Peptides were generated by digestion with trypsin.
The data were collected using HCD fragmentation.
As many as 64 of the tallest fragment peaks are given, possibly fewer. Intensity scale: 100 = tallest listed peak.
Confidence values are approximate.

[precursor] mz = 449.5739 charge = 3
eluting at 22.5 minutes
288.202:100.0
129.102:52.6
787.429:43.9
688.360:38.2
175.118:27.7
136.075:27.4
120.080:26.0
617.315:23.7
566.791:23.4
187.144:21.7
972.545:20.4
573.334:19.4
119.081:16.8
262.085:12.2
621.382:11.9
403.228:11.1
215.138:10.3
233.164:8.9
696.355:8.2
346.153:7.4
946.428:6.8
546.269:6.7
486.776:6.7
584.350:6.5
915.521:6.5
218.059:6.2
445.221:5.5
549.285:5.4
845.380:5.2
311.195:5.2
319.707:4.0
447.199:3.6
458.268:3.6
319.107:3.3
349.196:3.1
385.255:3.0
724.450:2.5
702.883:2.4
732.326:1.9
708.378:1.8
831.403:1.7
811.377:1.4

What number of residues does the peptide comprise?
The peptide has 12 residues.

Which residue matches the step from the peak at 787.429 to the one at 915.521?
The difference is 128.092, which corresponds to lysine (K), residue mass 128.095.

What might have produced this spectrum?
ITC[+57.0215]GKVDAVDLR (prob. 99%)

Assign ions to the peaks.
175.118 y_1; 187.144 a_2; 215.138 b_2; 218.059 internal-C[+57.0215]G; 262.085 internal-TC[+57.0215]; 288.202 y_2; 319.107 internal-TC[+57.0215]G; 346.153 internal-C[+57.0215]GK; 403.228 y_3; 445.221 internal-C[+57.0215]GKV; 447.199 internal-TC[+57.0215]GK; 458.268 y_8++; 486.776 y_9++; 566.791 y_10++; 573.334 y_5; 617.315 y_11++; 688.360 y_6; 787.429 y_7; 915.521 y_8; 972.545 y_9

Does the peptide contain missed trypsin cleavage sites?
Yes, 1: after K5.